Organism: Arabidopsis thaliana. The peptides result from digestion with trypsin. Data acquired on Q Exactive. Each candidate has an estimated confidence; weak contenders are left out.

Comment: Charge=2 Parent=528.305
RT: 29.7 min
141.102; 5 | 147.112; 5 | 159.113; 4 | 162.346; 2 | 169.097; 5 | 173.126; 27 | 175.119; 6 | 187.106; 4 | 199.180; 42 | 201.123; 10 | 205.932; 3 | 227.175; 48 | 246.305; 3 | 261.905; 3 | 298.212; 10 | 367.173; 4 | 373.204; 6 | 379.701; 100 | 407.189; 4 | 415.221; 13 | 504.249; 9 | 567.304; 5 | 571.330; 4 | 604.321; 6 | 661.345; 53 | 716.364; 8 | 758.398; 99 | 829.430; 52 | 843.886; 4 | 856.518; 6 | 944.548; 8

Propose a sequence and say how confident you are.
LLAPGGMQIR
Conf.: 99%

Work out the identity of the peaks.
141.10 [int(AP-CO)]; 169.10 [int(AP)]; 175.12 [y1]; 199.18 [a2]; 227.18 [b2]; 298.21 [b3]; 379.70 [y7²⁺]; 415.22 [y8²⁺]; 604.32 [y5]; 661.35 [y6]; 758.40 [y7]; 829.43 [y8]

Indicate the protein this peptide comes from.
RNA-binding NOB1-like protein (NOB1, Q9FLL1), residues 444 to 453; number of other genes with the same peptide: 3.

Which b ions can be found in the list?
b2 and b3.